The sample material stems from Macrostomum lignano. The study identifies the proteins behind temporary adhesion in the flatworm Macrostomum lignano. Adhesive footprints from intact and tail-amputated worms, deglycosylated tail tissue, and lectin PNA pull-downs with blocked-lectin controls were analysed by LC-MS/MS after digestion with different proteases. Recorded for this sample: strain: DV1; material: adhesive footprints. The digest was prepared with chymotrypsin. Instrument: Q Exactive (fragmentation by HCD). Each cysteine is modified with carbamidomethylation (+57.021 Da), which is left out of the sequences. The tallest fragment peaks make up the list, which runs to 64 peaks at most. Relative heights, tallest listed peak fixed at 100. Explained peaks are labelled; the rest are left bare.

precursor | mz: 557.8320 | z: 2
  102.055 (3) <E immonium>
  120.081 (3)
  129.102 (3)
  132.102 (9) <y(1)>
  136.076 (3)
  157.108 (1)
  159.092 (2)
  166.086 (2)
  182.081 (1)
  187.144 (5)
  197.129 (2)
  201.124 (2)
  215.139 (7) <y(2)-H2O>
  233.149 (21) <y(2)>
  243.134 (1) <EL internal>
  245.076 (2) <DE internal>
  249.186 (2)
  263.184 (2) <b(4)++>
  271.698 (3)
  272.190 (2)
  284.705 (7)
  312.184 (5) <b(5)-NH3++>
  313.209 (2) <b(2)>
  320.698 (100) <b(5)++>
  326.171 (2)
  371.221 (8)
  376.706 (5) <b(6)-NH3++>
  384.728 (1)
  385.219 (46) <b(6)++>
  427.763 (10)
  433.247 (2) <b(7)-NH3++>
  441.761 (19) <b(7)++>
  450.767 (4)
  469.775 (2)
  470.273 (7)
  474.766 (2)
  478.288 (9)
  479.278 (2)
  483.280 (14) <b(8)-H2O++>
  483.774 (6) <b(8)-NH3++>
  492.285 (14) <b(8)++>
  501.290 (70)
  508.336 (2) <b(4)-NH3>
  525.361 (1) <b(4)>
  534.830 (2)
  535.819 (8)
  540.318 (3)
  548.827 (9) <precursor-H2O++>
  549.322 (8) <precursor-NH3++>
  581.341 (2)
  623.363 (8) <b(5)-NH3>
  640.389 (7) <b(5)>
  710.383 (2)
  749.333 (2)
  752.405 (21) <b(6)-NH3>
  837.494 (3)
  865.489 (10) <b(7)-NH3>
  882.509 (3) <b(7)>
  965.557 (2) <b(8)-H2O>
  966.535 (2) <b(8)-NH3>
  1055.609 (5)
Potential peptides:
1. RRVLDELTL, probable
2. RRVLDEITL, unlikely
Elemental formula: C48H87N15O15
Mass error: -1.0 ppm
Share of listed intensity explained: 65%
Cleavages seen: 6 of 8
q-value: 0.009
Neutral mass: 1113.649 Da
Order not fixed by the main ion series: V3-L4